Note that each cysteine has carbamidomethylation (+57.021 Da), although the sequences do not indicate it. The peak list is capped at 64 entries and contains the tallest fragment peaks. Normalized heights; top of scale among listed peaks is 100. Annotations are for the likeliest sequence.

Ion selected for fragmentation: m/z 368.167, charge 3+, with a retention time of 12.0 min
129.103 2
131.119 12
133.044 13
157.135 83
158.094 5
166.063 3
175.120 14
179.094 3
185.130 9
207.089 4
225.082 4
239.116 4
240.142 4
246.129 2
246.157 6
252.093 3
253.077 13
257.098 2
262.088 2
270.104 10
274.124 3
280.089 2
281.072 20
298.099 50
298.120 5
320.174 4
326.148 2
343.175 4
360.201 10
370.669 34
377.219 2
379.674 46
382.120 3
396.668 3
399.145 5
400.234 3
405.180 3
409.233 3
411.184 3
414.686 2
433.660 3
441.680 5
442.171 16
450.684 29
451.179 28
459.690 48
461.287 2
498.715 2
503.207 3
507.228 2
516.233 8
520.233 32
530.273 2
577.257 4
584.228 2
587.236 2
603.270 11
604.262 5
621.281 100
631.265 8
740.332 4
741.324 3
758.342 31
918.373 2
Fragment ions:
  175.120 y(1) +R
  246.157 y(2) +A
  360.201 y(3) +N
  520.233 y(4) +C
  621.281 y(5) +T
  758.342 y(6) +H
  379.674 y(6)++
  918.373 y(7) +C
  459.690 y(7)++
  516.233 y(8)++ +L
  185.130 b(2) +AL
  158.094 y(1)-NH3
  343.175 y(3)-NH3
  503.207 y(4)-NH3
  603.270 y(5)-H2O
  740.332 y(6)-H2O
  370.669 y(6)-H2O++
  450.684 y(7)-H2O++
  451.179 y(7)-NH3++
  507.228 y(8)-H2O++
  157.135 a(2)
  239.116 int. HT
  246.129 int. LC-CO
  262.088 int. TC
  270.104 int. CH-CO
  274.124 int. LC
  298.099 int. CH
  399.145 int. CHT
  411.184 int. LCH
  133.044 imm. C(cam)
Rank 1: ALCHTCNAR
Probability: 0.99
Alternative assignments: none found
Theoretical neutral mass: 1101.4808 Da; Explained intensity: 80%; Cleavages seen: 8 of 8; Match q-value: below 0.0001; Source protein: LIM domain-containing protein (LOC113496330, A0A7E5VSH9); Location: 120-128; Residues the ladder does not order: none

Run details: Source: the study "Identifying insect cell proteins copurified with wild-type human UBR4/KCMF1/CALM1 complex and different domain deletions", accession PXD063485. The sample was prepared from Trichoplusia ni. The sample: strain: High Five cells; material: purified recombinant human UBR4/KCMF1/CALM1 complex with copurified insect proteins; extract: HisTrap affinity and size-exclusion purification. Enzyme: trypsin. Instrument = Orbitrap Exploris 480; fragmentation = HCD.